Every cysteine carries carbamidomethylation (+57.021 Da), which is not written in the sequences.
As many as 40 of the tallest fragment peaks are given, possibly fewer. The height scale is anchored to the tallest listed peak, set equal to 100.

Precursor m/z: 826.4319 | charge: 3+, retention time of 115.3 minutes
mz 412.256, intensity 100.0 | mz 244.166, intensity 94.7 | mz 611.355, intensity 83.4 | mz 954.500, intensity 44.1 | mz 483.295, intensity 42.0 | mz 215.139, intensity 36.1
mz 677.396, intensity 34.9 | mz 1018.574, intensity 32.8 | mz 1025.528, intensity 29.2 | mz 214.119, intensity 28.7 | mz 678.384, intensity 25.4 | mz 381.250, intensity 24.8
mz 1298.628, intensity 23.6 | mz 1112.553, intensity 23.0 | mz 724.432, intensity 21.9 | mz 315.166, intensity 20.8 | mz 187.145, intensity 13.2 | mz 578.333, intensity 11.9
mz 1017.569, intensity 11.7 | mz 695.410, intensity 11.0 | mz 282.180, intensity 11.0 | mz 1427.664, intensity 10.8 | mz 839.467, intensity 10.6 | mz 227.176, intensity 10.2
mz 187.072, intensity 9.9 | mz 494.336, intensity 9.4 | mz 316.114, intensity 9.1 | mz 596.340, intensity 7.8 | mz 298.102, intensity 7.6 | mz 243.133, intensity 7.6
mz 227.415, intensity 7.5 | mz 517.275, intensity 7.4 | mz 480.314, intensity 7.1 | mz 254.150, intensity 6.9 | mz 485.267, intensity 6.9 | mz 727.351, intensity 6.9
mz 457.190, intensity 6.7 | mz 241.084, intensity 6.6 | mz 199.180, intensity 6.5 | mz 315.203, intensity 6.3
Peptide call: VNTPIAVLLEEGESADDIGAAPAPK
Conf.: 0.99
Next best: -
Error: +1.7 ppm
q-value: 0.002
Protein: Acetyltransferase component of pyruvate dehydrogenase complex (Pden_3890, A1B8W2)
Residues: 70-94
Organism: Paracoccus denitrificans
Stretches of unproven order: V1-N2, P4-A6, L8-E10, G12-E13, G19-A20, P24-K25
Peak identities: 187.07 internal EG; 199.18 internal LL-28; 214.12 b2; 215.14 internal LE-28; 227.18 internal LL; 243.13 internal LE; 244.17 y2; 282.18 internal PIA; 298.10 internal EEG-18; 315.17 b3; 315.20 y3; 316.11 internal EEG; 381.25 internal PIAV; 412.26 y4; 483.30 y5; 494.34 internal PIAVL; 578.33 b6-18; 596.34 b6; 611.36 y7; 677.40 b7-18; 678.38 b7-17; 695.41 b7; 724.43 y8; 839.47 y9; 954.50 y10; 1025.53 y11; 1112.55 y12; 1298.63 y14; 1427.66 y15

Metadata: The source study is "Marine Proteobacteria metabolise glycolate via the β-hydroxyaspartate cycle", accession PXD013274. Source species: Paracoccus denitrificans PD1222. Recorded for this sample: strain: PD1222; material: cells; time: mid-exponential phase; extract: SDS lysate, tryptic peptides (SP3). Digested with trypsin. The experiment used Q Exactive as its mass spectrometer.